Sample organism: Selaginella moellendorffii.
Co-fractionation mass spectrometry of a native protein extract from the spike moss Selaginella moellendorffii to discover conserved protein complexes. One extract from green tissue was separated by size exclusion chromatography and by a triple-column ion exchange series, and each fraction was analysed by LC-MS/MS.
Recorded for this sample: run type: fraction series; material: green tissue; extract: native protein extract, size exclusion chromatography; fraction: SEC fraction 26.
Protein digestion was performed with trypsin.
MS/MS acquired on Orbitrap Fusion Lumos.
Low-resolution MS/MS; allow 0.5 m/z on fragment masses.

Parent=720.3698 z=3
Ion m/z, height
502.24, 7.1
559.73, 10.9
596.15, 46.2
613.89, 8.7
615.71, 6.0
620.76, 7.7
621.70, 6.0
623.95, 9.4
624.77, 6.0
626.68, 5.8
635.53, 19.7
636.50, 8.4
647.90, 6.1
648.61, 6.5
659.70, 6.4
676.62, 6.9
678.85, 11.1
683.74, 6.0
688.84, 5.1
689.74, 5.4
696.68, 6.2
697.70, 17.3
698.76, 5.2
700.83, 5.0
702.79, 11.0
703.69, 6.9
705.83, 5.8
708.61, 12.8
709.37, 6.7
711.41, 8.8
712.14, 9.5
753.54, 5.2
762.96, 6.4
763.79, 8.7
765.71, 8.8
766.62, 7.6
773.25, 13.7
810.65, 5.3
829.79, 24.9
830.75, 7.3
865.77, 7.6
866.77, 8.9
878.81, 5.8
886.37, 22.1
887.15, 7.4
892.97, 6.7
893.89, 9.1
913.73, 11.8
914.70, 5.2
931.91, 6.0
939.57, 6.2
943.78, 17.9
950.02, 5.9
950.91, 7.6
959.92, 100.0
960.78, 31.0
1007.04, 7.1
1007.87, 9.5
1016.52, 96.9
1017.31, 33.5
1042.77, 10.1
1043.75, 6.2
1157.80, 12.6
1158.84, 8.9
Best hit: KLFILSYHDEFMPYLDK
Estimated probability: 99%
Chemical formula: C104H151N21O27S
Bond coverage: 11 of 16
Observed mass: 2158.088 Da
Ion assignments: 635.53 y5, 913.73 y7, 1042.77 y8, 1157.80 y9, 773.25 y12²⁺, 829.79 y13²⁺, 886.37 y14²⁺, 959.92 y15²⁺, 615.71 b5, 702.79 b6, 865.77 b7, 559.73 b9²⁺, 623.95 b10²⁺, 697.70 b11²⁺, 636.50 y5 iso1, 914.70 y7 iso1, 1043.75 y8 iso1, 1158.84 y9 iso1